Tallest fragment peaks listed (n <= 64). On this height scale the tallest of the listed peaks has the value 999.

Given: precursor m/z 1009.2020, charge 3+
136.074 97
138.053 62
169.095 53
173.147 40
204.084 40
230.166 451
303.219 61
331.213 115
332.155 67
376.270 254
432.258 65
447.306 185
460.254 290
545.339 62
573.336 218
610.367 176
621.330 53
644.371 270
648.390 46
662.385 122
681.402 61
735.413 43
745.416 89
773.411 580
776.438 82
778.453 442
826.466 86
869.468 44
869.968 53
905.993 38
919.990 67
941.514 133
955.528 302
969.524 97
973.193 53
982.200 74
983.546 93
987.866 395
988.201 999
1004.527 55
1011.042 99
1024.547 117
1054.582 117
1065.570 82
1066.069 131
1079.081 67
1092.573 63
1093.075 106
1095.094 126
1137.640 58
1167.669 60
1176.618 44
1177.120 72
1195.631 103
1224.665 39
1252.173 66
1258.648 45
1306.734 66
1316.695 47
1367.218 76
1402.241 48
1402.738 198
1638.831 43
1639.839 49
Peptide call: [+229.1629]-TELAEPIAIRPTSETVM[+15.9949]YPAYAK[+229.1629] - confident, 99%
PTMs: a TMT 6/10/11-plex tag on the N-terminus, oxidation on M17 and a TMT 6/10/11-plex tag on K23
Formula: C131[13C]8H223N29[15N]2O41S
Calculated mass: 3024.6248 Da
Precursor error: -13.4 ppm
Backbone bonds with an ion: 18 of 22
Source protein: Bifunctional glutamate/proline--tRNA ligase (Eprs1, Q8CGC7)
Residues: 1110-1132
Protein's organism: Mus musculus
Neutral mass: 3024.584 Da
Peak annotations:
376.270  y1+
447.306  y2+
610.367  y3+
681.402  y4+
778.453  y5+
941.514  y6+
331.213  b1+
460.254  b2+
573.336  b3+
644.371  b4+
773.411  b5+
983.546  b7+
1054.582  b8+
1167.669  b9+
662.385  b10++
869.468  b14++
919.990  b15++
969.524  b16++
1024.547  y7-CH4SO+
1224.665  y9-CH4SO+
1638.831  y13-CH4SO+
1306.734  b10-NH3+
303.219  a1+
432.258  a2+
545.339  a3+
745.416  a5+
987.866  precursor-CH4SO+++
169.095  PA internal
332.155  YPA internal
136.074  imm(Y)
230.166  intact tag
869.968  b14++ isotope
988.201  precursor-CH4SO+++ isotope
1639.839  y13-CH4SO+ isotope

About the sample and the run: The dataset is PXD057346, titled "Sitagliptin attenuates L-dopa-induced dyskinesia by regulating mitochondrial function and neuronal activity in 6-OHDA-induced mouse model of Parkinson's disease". Sample source (organism): Mus musculus. Recorded for this sample: run type: fraction series; material: striatum; mixed conditions: vehicle + L-dopa and sitagliptin + L-dopa; fraction: fraction 01. The protease here was trypsin. Fragment spectra were generated by HCD and measured on Orbitrap Exploris 240.